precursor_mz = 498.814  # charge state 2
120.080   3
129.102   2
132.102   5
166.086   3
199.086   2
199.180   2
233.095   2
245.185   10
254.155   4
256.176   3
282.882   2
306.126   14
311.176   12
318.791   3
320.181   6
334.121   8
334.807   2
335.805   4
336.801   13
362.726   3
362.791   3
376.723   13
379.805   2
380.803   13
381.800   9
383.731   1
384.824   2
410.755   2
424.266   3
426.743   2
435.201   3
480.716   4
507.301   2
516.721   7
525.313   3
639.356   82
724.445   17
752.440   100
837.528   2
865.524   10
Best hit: RVPATNLIL (confident)
Formula: C45H81N13O12
Bond coverage: 6 of 8
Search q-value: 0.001
Source protein: Acyl-CoA dehydrogenase family member 11 (ACAD11, Q709F0)
Residues: 607-615
Taxon: Homo sapiens
Measured neutral mass: 995.613 Da
Order taken from the database: R1-V2, P3-A4
Interpreted peaks: y1 at 132.102, y2 at 245.185, b2 at 256.176, b4 at 424.266, b5 at 525.313, b6 at 639.356, b6++ at 320.181, b7 at 752.440, b7++ at 376.723, b8 at 865.524, b5-H2O at 507.301, b5-H2O++ at 254.155, b6-H2O++ at 311.176, a7 at 724.445, a8 at 837.528

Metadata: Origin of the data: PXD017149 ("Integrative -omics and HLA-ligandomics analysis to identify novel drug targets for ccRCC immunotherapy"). The material is from Homo sapiens. HLA ligandomics of clear cell renal cell carcinoma tumors, paired non-tumor kidney tissue and benign tissues was used to find tumor-exclusive HLA-presented peptides. These were intersected with ccRCC-enriched pathway genes from transcriptomics to propose immunotherapy targets. The sample: material: tumor tissue; clinical group: clear cell renal cell carcinoma; extract: HLA class I peptides (W6/32 immunoprecipitation). Proteolytic digestion was not part of the sample preparation. Precursors were fragmented using HCD; instrument: LTQ Orbitrap.